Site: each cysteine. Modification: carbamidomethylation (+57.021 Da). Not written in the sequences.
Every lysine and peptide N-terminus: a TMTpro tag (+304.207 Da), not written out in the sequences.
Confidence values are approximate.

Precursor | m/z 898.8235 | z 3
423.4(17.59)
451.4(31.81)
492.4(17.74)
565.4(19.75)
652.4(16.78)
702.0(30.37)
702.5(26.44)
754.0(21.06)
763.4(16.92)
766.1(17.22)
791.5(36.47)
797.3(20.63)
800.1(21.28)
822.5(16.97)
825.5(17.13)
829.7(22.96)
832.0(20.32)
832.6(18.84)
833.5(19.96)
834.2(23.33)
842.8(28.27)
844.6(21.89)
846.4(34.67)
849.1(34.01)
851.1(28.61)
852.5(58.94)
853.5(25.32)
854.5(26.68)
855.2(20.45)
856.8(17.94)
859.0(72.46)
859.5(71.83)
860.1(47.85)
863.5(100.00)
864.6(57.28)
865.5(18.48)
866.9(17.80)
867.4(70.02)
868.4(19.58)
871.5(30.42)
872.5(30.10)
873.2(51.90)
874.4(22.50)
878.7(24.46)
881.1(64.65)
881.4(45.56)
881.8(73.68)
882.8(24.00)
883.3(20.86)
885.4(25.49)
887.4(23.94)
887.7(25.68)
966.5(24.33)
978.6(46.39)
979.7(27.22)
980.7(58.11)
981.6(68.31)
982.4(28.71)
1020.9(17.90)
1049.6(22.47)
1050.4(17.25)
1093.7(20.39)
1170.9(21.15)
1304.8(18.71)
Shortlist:
#1 AFQDTLPLLVENADPEWK (high)
Mods: only the fixed ones
Elemental formula: C112[13C]14H194N24[15N]4O36
Monoisotopic mass: 2693.4562 Da
Matched intensity: 27%
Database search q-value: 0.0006
Source protein: Centrosomal protein of 152 kDa (CEP152, O94986)
Organism: Homo sapiens
Neutral mass: 2693.449 Da
Order taken from the database: A1-T5, P7-L9, E11-N12, P15-W17
Matched peaks: y1 451.4, y4 863.5, y5 978.6, y6 1049.6, b5 867.4, b6 980.7, b9++ 652.4, b10++ 702.0, b13++ 859.0, y4 isotope 864.6, b5 isotope 868.4, y5 isotope 979.7

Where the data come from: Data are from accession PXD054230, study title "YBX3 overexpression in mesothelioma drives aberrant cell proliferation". The sample was sourced from Homo sapiens. Sample conditions: material: cultured cells; extract: OOPS interface (RNA-bound proteins); mixed conditions: mesothelioma patient-derived cell lines 7T, 8T, 13T and healthy primary control cells. The digest was prepared with trypsin. Fragmentation was carried out by CID, with Orbitrap Fusion Lumos as the instrument. Low-resolution MS/MS; allow 0.5 m/z on fragment masses.